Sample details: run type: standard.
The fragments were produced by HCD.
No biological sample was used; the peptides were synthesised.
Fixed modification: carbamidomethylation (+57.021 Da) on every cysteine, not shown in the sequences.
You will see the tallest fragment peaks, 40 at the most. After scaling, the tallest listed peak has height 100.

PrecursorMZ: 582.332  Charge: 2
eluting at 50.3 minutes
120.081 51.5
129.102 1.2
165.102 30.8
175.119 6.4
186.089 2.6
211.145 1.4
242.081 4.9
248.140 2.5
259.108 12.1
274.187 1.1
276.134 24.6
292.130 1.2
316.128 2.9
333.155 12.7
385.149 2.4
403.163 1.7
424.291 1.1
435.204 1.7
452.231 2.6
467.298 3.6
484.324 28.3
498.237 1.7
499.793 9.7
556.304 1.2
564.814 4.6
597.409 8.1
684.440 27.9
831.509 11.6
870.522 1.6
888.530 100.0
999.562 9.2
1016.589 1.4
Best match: FQGFSLPLVR 0.99
Mods: none; Molecular formula: C56H86N14O13; Calculated monoisotopic mass: 1162.6499 Da; Explained intensity: 86%; Bonds covered: 8 of 9; Neutral mass: 1162.649 Da
Fragment matches:
120.081 51.5 F immonium
129.102 1.2 n/a
165.102 30.8 n/a
175.119 6.4 y1
186.089 2.6 int. QG
211.145 1.4 int. LP
242.081 4.9 n/a
248.140 2.5 a2
259.108 12.1 b2-17
274.187 1.1 y2
276.134 24.6 b2
292.130 1.2 int. GFS
316.128 2.9 b3-17
333.155 12.7 b3
385.149 2.4 n/a
403.163 1.7 n/a
424.291 1.1 n/a
435.204 1.7 n/a
452.231 2.6 n/a
467.298 3.6 y4-17
484.324 28.3 y4
498.237 1.7 n/a
499.793 9.7 y9-18^2
556.304 1.2 n/a
564.814 4.6 n/a
597.409 8.1 y5
684.440 27.9 y6
831.509 11.6 y7
870.522 1.6 y8-18
888.530 100.0 y8
999.562 9.2 y9-17
1016.589 1.4 y9